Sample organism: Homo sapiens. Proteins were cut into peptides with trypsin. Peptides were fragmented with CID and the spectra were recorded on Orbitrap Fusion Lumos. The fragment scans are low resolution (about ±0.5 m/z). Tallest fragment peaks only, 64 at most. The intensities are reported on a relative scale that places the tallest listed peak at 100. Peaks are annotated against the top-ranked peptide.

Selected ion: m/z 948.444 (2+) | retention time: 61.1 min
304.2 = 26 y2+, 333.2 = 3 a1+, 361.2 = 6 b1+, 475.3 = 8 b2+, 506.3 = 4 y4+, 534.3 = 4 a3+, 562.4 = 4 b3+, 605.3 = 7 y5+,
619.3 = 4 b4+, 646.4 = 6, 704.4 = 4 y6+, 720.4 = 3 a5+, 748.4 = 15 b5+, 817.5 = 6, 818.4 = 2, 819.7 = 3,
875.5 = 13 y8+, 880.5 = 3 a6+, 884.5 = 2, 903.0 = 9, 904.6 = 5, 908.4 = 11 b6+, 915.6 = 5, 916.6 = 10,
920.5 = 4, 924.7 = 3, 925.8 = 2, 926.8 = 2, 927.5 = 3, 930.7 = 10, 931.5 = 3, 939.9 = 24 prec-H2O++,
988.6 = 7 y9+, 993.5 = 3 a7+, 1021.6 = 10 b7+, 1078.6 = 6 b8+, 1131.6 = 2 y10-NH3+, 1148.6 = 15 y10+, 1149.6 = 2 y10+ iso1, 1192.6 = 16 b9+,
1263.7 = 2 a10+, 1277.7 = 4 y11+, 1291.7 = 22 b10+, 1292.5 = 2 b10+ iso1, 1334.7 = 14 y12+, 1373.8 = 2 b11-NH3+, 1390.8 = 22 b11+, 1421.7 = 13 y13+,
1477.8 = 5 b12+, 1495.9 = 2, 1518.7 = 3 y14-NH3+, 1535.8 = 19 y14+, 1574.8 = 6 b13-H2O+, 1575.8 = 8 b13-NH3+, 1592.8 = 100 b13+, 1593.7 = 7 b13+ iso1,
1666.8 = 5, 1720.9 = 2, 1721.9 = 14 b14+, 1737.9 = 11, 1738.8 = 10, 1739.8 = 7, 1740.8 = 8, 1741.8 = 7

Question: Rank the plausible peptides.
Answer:
* (+229.16)-MNSGEC(+57.02)LGNVVSDER [0.99]

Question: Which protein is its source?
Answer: N-acetylglucosamine-1-phosphodiester alpha-N-acetylglucosaminidase (NAGPA, Q9UK23), residues 143 to 157.

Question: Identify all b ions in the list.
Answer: b1, b2, b3, b4, b5, b6, b7, b8, b9, b10, b11, b12, b13 and b14.